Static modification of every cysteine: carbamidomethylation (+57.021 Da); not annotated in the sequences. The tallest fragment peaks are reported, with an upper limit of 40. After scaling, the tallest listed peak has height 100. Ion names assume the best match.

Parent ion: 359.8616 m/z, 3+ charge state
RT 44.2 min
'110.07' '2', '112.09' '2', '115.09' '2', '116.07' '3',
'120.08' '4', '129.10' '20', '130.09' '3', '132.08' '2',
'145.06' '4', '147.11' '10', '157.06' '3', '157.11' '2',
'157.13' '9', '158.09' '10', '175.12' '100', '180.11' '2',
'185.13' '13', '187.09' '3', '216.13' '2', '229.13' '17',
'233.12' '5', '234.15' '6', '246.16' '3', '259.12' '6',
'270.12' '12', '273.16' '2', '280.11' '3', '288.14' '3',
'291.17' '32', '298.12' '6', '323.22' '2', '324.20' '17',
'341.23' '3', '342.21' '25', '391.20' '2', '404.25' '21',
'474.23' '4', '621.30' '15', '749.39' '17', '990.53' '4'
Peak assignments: y1 at 175.12; y3++ at 180.11; y4 at 474.23; y5 at 621.30; y6 at 749.39; y9 at 990.53; b2 at 145.06; y1-H2O at 157.11; y1-NH3 at 158.09; internal KFD at 391.20; immonium R-NH3 at 112.09; immonium F at 120.08
Likeliest peptide: SGAIKFDPSR
Match confidence: 99%
Formula: C47H76N14O15
Theoretical neutral mass: 1076.5615 Da
Intensity explained: 41%
Neutral mass: 1076.563 Da
Residues the ladder does not order: A3-I4, P8-S9

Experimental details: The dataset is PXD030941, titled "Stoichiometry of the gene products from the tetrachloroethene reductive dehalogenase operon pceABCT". Proteins were digested with trypsin. The spectra were recorded on Orbitrap Exploris 480.